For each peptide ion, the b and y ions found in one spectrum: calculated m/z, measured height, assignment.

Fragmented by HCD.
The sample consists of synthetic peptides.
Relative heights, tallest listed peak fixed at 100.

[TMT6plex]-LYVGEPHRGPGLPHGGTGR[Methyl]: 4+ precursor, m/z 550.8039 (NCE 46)
174.1055 / 2% [y3++] | 189.1346 / 29% [y1] | 246.1561 / 3% [y2] | 299.6564 / 31% [y6++] | 343.2543 / 91% [b1] | 347.2037 / 3% [y3] | 348.1828 / 7% [y7++] | 394.5591 / 3% [b8+++] | 404.2252 / 14% [y4] | 413.5663 / 2% [b9+++] |
461.2467 / 100% [y5] | 464.9244 / 4% [b11+++] | 506.3176 / 100% [b2] | 513.2845 / 6% [b7++] | 588.3232 / 5% [y12++] | 591.3351 / 14% [b8++] | 598.3056 / 33% [y6] | 605.3860 / 36% [b3] | 619.8458 / 9% [b9++] | 662.4075 / 50% [b4] |
668.3722 / 4% [b10++] | 695.3583 / 15% [y7] | 696.8829 / 39% [b11++] | 705.3791 / 8% [y14++] | 753.4249 / 5% [b12++] | 791.4501 / 68% [b5] | 798.4111 / 5% [y16++] | 865.4639 / 3% [y9] | 888.5028 / 8% [b6] | 1006.5368 / 3% [b18++] |
1019.5381 / 5% [y11] | 1025.5618 / 7% [b7] | 1335.7371 / 4% [b10]

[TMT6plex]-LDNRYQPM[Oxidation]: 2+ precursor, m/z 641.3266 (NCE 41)
166.0532 / 18% [y1] | 263.1060 / 41% [y2] | 343.2543 / 28% [b1] | 364.7163 / 53% [b4++] | 446.2479 / 16% [b5++] | 458.2812 / 100% [b2] | 510.2772 / 37% [b6++] | 558.8036 / 13% [b7++] | 572.3242 / 15% [b3] | 728.4252 / 4% [b4] |
824.3719 / 4% [y6] | 891.4886 / 10% [b5] | 1019.5472 / 6% [b6]

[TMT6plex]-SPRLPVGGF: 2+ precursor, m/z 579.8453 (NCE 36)
166.0863 / 76% [y1] | 223.1077 / 27% [y2] | 280.1292 / 16% [y3] | 317.2022 / 51% [b1] | 342.2237 / 14% [b4++] | 379.1976 / 3% [y4] | 390.7501 / 14% [b5++] | 440.2843 / 19% [b6++] | 468.7950 / 24% [b7++] | 476.2504 / 62% [y5] |
497.3058 / 30% [b8++] | 570.3561 / 19% [b3] | 589.3344 / 19% [y6] | 683.4402 / 5% [b4] | 780.4929 / 5% [b5] | 842.4883 / 100% [y8] | 879.5613 / 11% [b6] | 936.5828 / 5% [b7] | 993.6043 / 5% [b8]

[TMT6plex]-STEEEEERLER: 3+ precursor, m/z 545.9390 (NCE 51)
175.1190 / 100% [y1] | 287.1770 / 8% [y4++] | 304.1616 / 21% [y2] | 317.2022 / 30% [b1] | 351.6983 / 11% [y5++] | 416.2196 / 3% [y6++] | 417.2456 / 34% [y3] | 418.2499 / 44% [b2] | 480.7409 / 2% [y7++] | 547.2925 / 53% [b3] |
609.7835 / 1% [y9++] | 610.2856 / 1% [b8++] | 676.3351 / 26% [b4] | 805.3777 / 10% [b5] | 934.4203 / 4% [b6] | 1063.4629 / 2% [b7]

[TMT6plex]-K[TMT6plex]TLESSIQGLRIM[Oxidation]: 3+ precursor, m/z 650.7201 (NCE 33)
166.0532 / 33% [y1] | 279.1373 / 22% [y2] | 294.2177 / 22% [b1++] | 344.7415 / 33% [b2++] | 401.2836 / 56% [b3++] | 465.8049 / 100% [b4++] | 509.3209 / 44% [b5++] | 552.8369 / 89% [b6++] | 605.3439 / 33% [y5] | 609.3789 / 56% [b7++] |
673.4082 / 56% [b8++] | 701.9189 / 44% [b9++] | 733.4025 / 22% [y6] | 758.4610 / 22% [b10++] | 1020.5507 / 11% [y9]

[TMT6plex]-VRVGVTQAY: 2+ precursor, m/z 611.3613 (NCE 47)
182.0812 / 100% [y1] | 253.1183 / 16% [y2] | 321.2184 / 26% [b4++] | 329.2386 / 42% [b1] | 370.7527 / 7% [b5++] | 421.2765 / 14% [b6++] | 485.3397 / 21% [b2] | 584.4081 / 7% [b3] | 641.4296 / 28% [b4] | 740.4980 / 12% [b5] |
841.5457 / 26% [b6] | 969.6043 / 9% [b7]

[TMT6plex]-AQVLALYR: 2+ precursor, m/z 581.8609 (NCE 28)
175.1190 / 95% [y1] | 301.2073 / 45% [b1] | 338.1823 / 9% [y2] | 429.2659 / 36% [b2] | 522.3035 / 17% [y4] | 528.3343 / 25% [b3] | 635.3875 / 20% [y5] | 641.4184 / 44% [b4] | 712.4555 / 85% [b5] | 734.4559 / 17% [y6] |
825.5396 / 100% [b6] | 862.5145 / 41% [y7] | 988.6029 / 49% [b7]

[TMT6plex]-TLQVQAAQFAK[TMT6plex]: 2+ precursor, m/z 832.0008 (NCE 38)
331.2179 / 60% [b1] | 376.2757 / 57% [y1] | 444.3019 / 45% [b2] | 447.3128 / 38% [y2] | 572.3605 / 100% [b3] | 594.3813 / 39% [y3] | 671.4290 / 42% [b4] | 722.4398 / 26% [y4] | 793.4769 / 32% [y5] | 799.4875 / 43% [b5] |
864.5141 / 33% [y6] | 870.5247 / 28% [b6] | 941.5618 / 24% [b7] | 992.5726 / 25% [y7] | 1069.6204 / 16% [b8] | 1091.6411 / 16% [y8] | 1216.6887 / 8% [b9] | 1219.6996 / 10% [y9] | 1287.7258 / 6% [b10] | 1332.7837 / 6% [y10]

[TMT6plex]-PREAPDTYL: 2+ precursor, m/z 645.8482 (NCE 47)
132.1019 / 8% [y1] | 295.1652 / 8% [y2] | 342.2055 / 9% [b4++] | 390.7319 / 17% [b5++] | 448.2454 / 100% [b6++] | 483.3241 / 2% [b2] | 498.7692 / 3% [b7++] | 580.3009 / 1% [b8++] | 608.2926 / 1% [y5] | 612.3667 / 24% [b3] |
683.4038 / 10% [b4] | 780.4565 / 2% [b5] | 895.4835 / 35% [b6] | 996.5312 / 2% [b7]

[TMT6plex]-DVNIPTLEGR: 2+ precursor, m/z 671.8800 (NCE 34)
175.1190 / 2% [y1] | 232.1404 / 7% [y2] | 345.1971 / 4% [b1] | 444.2656 / 2% [b2] | 558.3085 / 6% [b3] | 671.3926 / 12% [b4] | 672.3675 / 100% [y6] | 869.4930 / 1% [b6] | 899.4945 / 2% [y8] | 998.5629 / 2% [y9] |
1111.6196 / 1% [b8]